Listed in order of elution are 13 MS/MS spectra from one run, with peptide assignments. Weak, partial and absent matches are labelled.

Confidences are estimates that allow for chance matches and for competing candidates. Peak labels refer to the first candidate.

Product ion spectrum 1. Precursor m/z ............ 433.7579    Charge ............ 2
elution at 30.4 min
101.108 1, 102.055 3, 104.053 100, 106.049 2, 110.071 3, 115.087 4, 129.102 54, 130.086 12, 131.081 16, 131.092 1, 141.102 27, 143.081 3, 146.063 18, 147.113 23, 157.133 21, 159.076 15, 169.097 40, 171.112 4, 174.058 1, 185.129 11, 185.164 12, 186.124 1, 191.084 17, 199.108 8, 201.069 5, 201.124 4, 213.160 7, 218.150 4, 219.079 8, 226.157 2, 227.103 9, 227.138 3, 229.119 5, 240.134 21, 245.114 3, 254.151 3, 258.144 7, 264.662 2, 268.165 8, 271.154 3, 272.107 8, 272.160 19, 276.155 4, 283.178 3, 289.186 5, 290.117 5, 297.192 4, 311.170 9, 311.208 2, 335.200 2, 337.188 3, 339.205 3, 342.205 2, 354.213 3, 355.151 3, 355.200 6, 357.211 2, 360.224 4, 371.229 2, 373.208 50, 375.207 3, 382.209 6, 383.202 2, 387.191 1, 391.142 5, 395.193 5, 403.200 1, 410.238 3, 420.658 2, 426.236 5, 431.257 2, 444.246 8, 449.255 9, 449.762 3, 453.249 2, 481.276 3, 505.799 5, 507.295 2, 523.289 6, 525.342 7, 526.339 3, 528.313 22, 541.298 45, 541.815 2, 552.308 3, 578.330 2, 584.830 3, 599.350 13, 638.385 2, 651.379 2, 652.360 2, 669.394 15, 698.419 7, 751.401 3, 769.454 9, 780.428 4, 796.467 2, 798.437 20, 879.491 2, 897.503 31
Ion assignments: [(147.113, "y1+"), (218.150, "y2+"), (289.186, "y3+"), (360.224, "y4+"), (431.257, "y5+"), (528.313, "y6+"), (264.662, "y6++"), (599.350, "y7+"), (698.419, "y8+"), (769.454, "y9+"), (169.097, "b2+"), (268.165, "b3+"), (339.205, "b4+"), (507.295, "b6+"), (578.330, "b7+"), (129.102, "y1-H2O+"), (130.086, "y1-NH3+"), (201.124, "y2-NH3+"), (272.160, "y3-NH3+"), (141.102, "a2+"), (311.208, "a4+"), (240.134, "internal APA"), (311.170, "internal APAA"), (382.209, "internal PAAAA"), (101.108, "imm. K")]
Proposed sequence: PAVAPAAAAK (99%)
Precursor error: -1.0 ppm
Share of listed intensity explained: 33%
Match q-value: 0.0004
Species: Cupriavidus metallidurans
Neutral mass: 865.501 Da
Order taken from the database: none

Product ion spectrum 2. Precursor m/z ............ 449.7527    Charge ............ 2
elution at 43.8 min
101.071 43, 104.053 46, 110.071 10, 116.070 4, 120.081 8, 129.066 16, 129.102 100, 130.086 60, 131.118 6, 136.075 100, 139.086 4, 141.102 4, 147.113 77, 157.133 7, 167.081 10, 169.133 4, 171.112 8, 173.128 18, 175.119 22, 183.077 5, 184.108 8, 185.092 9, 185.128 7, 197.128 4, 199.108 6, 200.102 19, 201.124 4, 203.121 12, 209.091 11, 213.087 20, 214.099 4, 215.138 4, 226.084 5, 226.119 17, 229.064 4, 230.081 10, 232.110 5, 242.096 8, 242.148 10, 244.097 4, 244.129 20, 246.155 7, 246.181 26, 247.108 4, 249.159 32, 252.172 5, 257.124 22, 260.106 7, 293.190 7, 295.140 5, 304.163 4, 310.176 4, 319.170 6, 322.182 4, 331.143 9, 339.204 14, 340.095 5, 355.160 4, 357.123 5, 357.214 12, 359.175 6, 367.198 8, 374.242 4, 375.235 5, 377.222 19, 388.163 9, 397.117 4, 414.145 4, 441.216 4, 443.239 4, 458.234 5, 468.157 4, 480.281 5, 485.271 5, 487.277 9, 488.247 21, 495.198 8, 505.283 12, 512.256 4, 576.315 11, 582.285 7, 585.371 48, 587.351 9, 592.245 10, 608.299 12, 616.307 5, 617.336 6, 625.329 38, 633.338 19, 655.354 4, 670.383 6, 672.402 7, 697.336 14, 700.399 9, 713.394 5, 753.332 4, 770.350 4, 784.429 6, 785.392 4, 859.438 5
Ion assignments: [(175.119, "y1+"), (375.235, "y3+"), (585.371, "y5+"), (293.190, "y5++"), (700.399, "y6+"), (199.108, "b2+"), (171.112, "a2+")]
Proposed sequence: TPDPLTVR (60%); else something else (40%)
Neutral mass: 897.491 Da

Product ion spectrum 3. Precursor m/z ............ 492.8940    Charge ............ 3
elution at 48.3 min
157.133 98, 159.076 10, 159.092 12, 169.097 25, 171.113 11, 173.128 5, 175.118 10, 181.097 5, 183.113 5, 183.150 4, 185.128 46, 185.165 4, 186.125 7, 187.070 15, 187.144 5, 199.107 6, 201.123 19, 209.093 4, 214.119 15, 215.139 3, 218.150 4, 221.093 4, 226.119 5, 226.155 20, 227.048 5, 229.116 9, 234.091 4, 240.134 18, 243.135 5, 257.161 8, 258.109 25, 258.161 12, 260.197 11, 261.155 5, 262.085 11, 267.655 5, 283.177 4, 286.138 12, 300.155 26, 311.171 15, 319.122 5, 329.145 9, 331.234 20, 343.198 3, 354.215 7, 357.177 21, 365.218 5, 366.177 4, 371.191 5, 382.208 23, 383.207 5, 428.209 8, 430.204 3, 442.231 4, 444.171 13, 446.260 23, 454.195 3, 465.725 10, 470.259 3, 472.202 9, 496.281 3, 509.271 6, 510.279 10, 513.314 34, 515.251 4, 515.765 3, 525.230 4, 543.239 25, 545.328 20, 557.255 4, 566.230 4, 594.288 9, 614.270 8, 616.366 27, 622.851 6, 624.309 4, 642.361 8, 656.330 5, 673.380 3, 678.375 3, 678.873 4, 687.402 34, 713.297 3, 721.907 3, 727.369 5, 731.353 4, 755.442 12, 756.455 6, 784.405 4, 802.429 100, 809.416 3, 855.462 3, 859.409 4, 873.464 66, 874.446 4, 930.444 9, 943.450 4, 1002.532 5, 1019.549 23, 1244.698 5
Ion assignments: [(218.150, "y2+"), (365.218, "y3+"), (183.113, "y3++"), (594.288, "y6+"), (731.353, "y7+"), (366.177, "y7++"), (859.409, "y9+"), (430.204, "y9++"), (930.444, "y10+"), (465.725, "y10++"), (262.085, "b2+"), (201.123, "y2-NH3+"), (234.091, "a2+"), (159.092, "imm. W")]
Proposed sequence: TC[+57.0215]WVAGAHGGN[+0.9840]FAK (70%); else something else (30%)
Neutral mass: 1475.660 Da

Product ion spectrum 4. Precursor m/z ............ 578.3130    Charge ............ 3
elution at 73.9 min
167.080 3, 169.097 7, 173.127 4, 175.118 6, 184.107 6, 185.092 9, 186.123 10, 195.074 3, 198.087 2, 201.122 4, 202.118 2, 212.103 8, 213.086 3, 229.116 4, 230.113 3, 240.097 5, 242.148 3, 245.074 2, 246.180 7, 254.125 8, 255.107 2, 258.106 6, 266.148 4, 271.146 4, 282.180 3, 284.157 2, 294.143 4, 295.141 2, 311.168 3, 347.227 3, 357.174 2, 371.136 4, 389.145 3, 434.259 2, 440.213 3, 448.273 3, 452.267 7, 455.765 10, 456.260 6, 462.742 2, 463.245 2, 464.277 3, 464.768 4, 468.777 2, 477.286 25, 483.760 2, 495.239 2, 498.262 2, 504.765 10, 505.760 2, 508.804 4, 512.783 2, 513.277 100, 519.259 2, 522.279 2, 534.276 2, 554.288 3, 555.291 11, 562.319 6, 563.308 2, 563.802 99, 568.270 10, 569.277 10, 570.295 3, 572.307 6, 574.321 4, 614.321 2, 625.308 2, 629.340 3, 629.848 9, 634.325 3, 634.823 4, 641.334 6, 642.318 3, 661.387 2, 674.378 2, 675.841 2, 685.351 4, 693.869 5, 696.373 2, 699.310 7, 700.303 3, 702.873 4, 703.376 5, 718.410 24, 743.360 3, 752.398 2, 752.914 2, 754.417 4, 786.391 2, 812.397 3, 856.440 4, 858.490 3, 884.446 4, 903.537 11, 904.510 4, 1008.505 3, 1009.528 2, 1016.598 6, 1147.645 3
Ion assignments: [(246.180, "y2+"), (347.227, "y3+"), (448.273, "y4+"), (562.319, "y5+"), (661.387, "y6+"), (718.410, "y7+"), (903.537, "y8+"), (452.267, "y8++"), (1016.598, "y9+"), (508.804, "y9++"), (1147.645, "y10+"), (574.321, "y10++"), (702.873, "y12++"), (230.113, "b2+"), (693.869, "b12++"), (629.340, "y11-H2O++"), (629.848, "y11-NH3++"), (212.103, "b2-H2O+"), (213.086, "b2-NH3+"), (311.168, "b3-H2O+"), (440.213, "b4-H2O+"), (568.270, "b5-H2O+"), (699.310, "b6-H2O+"), (700.303, "b6-NH3+"), (812.397, "b7-H2O+"), (634.325, "b11-H2O++"), (634.823, "b11-NH3++"), (685.351, "b12-NH3++"), (202.118, "a2+"), (572.307, "precursor-H2O+++"), (357.174, "internal VEQ"), (371.136, "internal EQM-H2O"), (389.145, "internal EQM"), (703.376, "y12++ M+1")]
Proposed sequence: QTVEQMLK[+57.0215]GVNTTVK (90%)
Precursor error: -1.0 ppm
Share of listed intensity explained: 27%
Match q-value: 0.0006
Species: Cupriavidus metallidurans
Neutral mass: 1731.917 Da
Order taken from the database: Q1-T2, E4-Q5, V14-K15

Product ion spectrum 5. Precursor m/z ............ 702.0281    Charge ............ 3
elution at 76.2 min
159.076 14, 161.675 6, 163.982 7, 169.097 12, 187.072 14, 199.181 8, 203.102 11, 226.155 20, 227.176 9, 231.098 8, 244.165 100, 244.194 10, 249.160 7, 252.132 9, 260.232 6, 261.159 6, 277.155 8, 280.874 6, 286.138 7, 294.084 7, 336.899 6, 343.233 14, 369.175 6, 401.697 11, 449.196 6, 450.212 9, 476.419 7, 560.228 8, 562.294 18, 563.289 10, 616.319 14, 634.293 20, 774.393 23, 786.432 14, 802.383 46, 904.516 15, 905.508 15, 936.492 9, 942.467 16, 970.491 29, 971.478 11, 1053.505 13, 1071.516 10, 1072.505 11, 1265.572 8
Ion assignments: [(244.165, "y2+"), (343.233, "y3+"), (904.516, "y8+"), (187.072, "b2+"), (634.293, "b5+"), (802.383, "b7+"), (401.697, "b7++"), (970.491, "b9+"), (1071.516, "b10+"), (226.155, "y2-H2O+"), (1053.505, "b10-H2O+"), (159.076, "a2+"), (774.393, "a7+"), (169.097, "internal PA"), (203.102, "internal TE-CO"), (231.098, "internal TE"), (249.160, "internal LY-CO"), (277.155, "internal LY"), (286.138, "internal N[+0.9840]GL")]
Proposed sequence: ADYQRPAPATEN[+0.9840]GLYLVPK (90%)
Precursor error: -0.6 ppm
Share of listed intensity explained: 62%
Species: Cupriavidus metallidurans
Neutral mass: 2103.062 Da
Order taken from the database: A1-D2, Y3-R5, P6-A7, P8-A9, N12-L16, P18-K19

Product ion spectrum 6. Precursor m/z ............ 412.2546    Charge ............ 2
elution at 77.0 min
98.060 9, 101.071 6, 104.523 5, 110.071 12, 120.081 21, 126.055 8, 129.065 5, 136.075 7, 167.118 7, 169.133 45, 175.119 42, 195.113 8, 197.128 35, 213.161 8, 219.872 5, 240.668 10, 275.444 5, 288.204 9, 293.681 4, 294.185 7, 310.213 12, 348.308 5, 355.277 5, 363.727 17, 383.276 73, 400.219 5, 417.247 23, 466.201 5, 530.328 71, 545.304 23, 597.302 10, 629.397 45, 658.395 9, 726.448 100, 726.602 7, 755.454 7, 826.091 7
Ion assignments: [(175.119, "y1+"), (417.247, "y3+"), (530.328, "y4+"), (629.397, "y5+"), (726.448, "y6+"), (363.727, "y6++"), (195.113, "b2+"), (294.185, "b3+"), (400.219, "y3-NH3+"), (167.118, "a2+"), (169.133, "internal PV-CO"), (197.128, "internal PV"), (213.161, "internal VI"), (310.213, "internal PVI")]
Proposed sequence: PPVIIER (99%)
Precursor error: -2.1 ppm
Share of listed intensity explained: 62%
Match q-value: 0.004
Species: Cupriavidus metallidurans
Neutral mass: 822.495 Da
Order taken from the database: I5-E6

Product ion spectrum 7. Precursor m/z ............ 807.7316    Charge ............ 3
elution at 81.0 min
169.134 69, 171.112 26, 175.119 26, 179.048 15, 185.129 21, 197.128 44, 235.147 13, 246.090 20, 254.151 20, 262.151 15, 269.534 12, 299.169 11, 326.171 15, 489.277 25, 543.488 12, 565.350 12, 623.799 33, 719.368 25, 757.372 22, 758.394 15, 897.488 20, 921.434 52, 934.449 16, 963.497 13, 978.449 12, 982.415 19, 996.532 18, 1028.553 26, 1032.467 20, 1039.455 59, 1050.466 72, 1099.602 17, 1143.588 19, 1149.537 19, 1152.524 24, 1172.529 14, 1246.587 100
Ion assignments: [(175.119, "y1+"), (262.151, "y2+"), (489.277, "y5+"), (719.368, "y7+"), (921.434, "y9+"), (1050.466, "y10+"), (1149.537, "y11+"), (1246.587, "y12+"), (623.799, "y12++"), (171.112, "b2+"), (757.372, "b8+"), (1032.467, "y10-H2O+"), (169.134, "internal VP-CO"), (197.128, "internal VP"), (326.171, "internal PVE")]
Proposed sequence: AVEAGTVEYGVVPVEN[+0.9840]STEGAVSR (85%); else something else (15%)
Precursor error: +0.9 ppm
Share of listed intensity explained: 58%
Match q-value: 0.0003
Species: Cupriavidus metallidurans
Neutral mass: 2420.173 Da
Order taken from the database: A1-V2, E3-E8, Y9-V12, N16-S17, T18-E19, G20-V22

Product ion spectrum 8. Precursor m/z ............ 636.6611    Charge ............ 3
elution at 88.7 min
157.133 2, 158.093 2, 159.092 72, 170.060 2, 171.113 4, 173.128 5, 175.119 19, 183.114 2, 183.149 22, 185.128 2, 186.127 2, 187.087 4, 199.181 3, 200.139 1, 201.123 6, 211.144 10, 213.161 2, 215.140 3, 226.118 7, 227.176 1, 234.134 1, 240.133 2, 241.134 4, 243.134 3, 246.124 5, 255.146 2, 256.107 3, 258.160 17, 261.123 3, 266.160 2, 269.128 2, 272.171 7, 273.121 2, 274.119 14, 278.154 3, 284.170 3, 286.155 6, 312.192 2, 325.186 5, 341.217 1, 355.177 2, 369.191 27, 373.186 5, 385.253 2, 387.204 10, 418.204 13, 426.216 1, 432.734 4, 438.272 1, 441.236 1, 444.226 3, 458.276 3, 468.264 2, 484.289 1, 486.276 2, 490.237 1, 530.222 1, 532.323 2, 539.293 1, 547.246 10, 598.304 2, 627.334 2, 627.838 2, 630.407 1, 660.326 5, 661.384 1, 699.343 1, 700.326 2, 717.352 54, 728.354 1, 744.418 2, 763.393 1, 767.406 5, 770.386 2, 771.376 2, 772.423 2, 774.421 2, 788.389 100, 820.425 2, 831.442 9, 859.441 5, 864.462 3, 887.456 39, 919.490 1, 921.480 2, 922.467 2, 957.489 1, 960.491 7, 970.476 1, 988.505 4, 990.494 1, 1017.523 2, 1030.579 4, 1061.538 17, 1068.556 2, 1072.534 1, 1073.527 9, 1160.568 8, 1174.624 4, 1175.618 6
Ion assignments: [(284.170, "y2+"), (484.289, "y4+"), (767.406, "y7+"), (864.462, "y8+"), (432.734, "y8++"), (921.480, "y9+"), (1068.556, "y10+"), (274.119, "b2+"), (598.304, "b5+"), (266.160, "y2-H2O+"), (234.134, "y4-NH3++"), (970.476, "b8-NH3+"), (246.124, "a2+")]
Proposed sequence: IC[+57.0215]PQVIEFGPPN[+0.9840]ASIHK (70%); else something else (30%)
Neutral mass: 1906.961 Da

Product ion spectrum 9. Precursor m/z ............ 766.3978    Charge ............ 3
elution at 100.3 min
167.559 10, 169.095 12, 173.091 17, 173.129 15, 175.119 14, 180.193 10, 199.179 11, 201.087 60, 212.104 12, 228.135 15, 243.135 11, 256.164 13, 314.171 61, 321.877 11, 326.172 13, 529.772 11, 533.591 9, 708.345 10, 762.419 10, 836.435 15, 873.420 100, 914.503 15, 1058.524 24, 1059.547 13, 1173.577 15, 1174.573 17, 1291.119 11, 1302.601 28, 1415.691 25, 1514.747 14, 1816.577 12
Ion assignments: [(175.119, "y1+"), (873.420, "y8+"), (1058.524, "y9+"), (529.772, "y9++"), (1173.577, "y10+"), (1302.601, "y11+"), (1415.691, "y12+"), (708.345, "y12++"), (1514.747, "y13+"), (201.087, "b2+"), (314.171, "b3+"), (173.091, "a2+"), (212.104, "internal PGG"), (228.135, "internal AGV"), (243.135, "internal EL"), (256.164, "internal GVV"), (1174.573, "y10+ M+1")]
Proposed sequence: AELLEAGVVLEDK[+57.0215]PGGATEWR (40%); else something else (60%)
Neutral mass: 2296.172 Da

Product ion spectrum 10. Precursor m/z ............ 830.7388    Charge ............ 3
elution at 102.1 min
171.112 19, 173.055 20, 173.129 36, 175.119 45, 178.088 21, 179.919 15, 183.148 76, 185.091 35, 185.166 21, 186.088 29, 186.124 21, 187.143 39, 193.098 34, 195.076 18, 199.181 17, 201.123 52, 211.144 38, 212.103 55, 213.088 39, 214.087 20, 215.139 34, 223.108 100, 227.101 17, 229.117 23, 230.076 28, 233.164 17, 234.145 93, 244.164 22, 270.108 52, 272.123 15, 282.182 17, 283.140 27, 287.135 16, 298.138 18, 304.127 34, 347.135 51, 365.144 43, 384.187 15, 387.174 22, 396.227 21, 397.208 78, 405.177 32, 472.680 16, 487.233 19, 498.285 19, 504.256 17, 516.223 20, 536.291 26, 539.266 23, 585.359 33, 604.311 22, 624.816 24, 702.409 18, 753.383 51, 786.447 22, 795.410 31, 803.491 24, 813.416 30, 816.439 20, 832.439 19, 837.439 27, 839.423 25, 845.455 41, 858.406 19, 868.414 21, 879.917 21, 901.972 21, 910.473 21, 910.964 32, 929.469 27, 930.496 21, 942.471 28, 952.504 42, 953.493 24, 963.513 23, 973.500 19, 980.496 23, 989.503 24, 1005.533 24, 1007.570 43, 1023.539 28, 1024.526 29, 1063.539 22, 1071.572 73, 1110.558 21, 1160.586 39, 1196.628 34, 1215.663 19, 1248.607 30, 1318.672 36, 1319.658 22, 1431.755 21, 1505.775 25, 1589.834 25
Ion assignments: [(234.145, "y2+"), (397.208, "y3+"), (839.423, "y7+"), (952.504, "y8+"), (1023.539, "y9+"), (1160.586, "y10+"), (1318.672, "y12+"), (1431.755, "y13+"), (1589.834, "y15+"), (795.410, "y15++"), (942.471, "y17++"), (173.055, "b2+"), (230.076, "b3+"), (1005.533, "y9-H2O+"), (910.473, "y17-CH4SO++")]
Proposed sequence: GDGYTLFM[+15.9949]GTIGTHAINQSLYSK (99%)
Precursor error: +2.0 ppm
Share of listed intensity explained: 19%
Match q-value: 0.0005
Species: Cupriavidus metallidurans
Neutral mass: 2489.195 Da
Order taken from the database: G1-D2, Y4-L6, F7-M8, G9-T10, G12-T13, N17-L20, S22-K23

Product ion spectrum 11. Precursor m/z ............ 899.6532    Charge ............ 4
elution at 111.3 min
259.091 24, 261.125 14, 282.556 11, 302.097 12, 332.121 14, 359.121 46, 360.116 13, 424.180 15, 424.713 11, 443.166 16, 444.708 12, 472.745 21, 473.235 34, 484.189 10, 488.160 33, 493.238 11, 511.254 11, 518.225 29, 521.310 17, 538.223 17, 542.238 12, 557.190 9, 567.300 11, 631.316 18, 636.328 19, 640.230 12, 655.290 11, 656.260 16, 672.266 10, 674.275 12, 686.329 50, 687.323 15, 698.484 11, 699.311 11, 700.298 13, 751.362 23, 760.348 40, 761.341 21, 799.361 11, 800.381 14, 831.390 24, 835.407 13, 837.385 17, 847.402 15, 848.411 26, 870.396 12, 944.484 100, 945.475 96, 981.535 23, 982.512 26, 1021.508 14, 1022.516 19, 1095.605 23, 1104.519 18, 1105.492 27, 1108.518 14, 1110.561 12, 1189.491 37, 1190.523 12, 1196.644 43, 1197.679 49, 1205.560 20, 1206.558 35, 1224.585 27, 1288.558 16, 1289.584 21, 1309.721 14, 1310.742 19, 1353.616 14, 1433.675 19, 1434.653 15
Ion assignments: [(521.310, "y5+"), (636.328, "y6+"), (751.362, "y7+"), (848.411, "y8+"), (424.713, "y8++"), (945.475, "y9+"), (473.235, "y9++"), (1105.492, "y10+"), (1206.558, "y11+"), (1434.653, "y13+"), (261.125, "b2+"), (518.225, "b5+"), (631.316, "b6+"), (760.348, "b7+"), (831.390, "b8+"), (1189.491, "b12+"), (1288.558, "b13+"), (870.396, "b9-H2O+"), (302.097, "internal ADD")]
Proposed sequence: LM[+15.9949]DAALEAGADDVVTNDDESIEVTC[+57.0215]PPN[+0.9840]DFGAVK (90%)
Precursor error: -0.8 ppm
Share of listed intensity explained: 33%
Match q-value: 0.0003
Species: Cupriavidus metallidurans
Neutral mass: 3594.584 Da
Order taken from the database: L1-M2, D3-A5, G9-D12, V14-I21, E22-V23, F30-K34

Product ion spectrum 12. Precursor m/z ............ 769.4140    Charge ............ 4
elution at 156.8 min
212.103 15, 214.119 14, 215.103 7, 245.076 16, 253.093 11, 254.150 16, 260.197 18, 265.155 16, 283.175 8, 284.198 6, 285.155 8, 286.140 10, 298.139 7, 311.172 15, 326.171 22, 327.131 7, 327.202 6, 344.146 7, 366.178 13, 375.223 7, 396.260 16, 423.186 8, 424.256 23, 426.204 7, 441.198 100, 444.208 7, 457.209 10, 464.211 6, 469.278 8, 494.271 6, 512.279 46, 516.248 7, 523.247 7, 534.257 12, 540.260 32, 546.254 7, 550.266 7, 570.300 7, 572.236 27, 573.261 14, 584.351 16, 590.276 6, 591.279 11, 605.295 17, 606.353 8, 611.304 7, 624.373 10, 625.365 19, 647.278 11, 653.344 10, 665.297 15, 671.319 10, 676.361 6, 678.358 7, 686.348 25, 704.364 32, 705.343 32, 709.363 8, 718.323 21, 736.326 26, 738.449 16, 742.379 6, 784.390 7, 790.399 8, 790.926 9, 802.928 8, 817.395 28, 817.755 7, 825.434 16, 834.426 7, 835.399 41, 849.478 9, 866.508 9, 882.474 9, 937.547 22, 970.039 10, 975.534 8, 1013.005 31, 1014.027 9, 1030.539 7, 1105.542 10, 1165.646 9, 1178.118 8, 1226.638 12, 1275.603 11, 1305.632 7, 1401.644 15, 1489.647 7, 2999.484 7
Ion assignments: [(260.197, "y2+"), (375.223, "y3+"), (512.279, "y4+"), (625.365, "y5+"), (738.449, "y6+"), (866.508, "y7+"), (937.547, "y8+"), (469.278, "y8++"), (1165.646, "y10+"), (817.755, "y21+++"), (254.150, "b3+"), (311.172, "b4+"), (424.256, "b5+"), (624.373, "b7+"), (790.926, "b15++"), (834.426, "b16++"), (1013.005, "b19++"), (494.271, "y4-H2O+"), (849.478, "y7-NH3+"), (606.353, "b7-H2O+"), (825.434, "b16-H2O++"), (283.175, "a4+"), (396.260, "a5+"), (214.119, "internal GVG"), (284.198, "internal GLI"), (327.202, "internal GVGL"), (366.178, "internal HDI")]
Proposed sequence: PGVGLISPPPHHDIYSIEDLAQLIHDLK (99%)
Precursor error: +1.0 ppm
Share of listed intensity explained: 30%
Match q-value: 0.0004
Species: Cupriavidus metallidurans
Neutral mass: 3073.627 Da
Order taken from the database: P1-V3, I6-S7, P8-Y15, I17-E18, L27-K28

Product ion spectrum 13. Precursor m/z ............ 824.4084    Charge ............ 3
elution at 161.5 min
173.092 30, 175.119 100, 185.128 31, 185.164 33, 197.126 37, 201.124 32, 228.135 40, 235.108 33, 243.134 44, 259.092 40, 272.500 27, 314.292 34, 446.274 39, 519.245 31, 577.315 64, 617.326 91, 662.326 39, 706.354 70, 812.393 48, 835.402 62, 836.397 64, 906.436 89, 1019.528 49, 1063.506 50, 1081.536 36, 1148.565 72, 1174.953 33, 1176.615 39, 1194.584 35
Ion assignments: [(175.119, "y1+"), (446.274, "y4+"), (577.315, "y5+"), (706.354, "y6+"), (835.402, "y7+"), (906.436, "y8+"), (1019.528, "y9+"), (1148.565, "y10+"), (812.393, "b7+"), (1081.536, "b10+"), (662.326, "b12++"), (1176.615, "b11-H2O+"), (173.092, "internal AT"), (185.128, "internal LA"), (243.134, "internal IE"), (259.092, "internal EE")]
Proposed sequence: FGLN[+0.9840]HIEPATLEELAEEMGLTR (80%); else something else (20%)
Neutral mass: 2470.203 Da

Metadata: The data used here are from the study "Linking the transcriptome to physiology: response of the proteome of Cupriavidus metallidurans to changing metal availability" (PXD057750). The material is from Cupriavidus metallidurans CH34. Sample details: medium: Tris-buffered mineral salt medium with sodium gluconate. Digestion protease: trypsin. Instrument: Orbitrap Exploris 480 (fragmentation by HCD).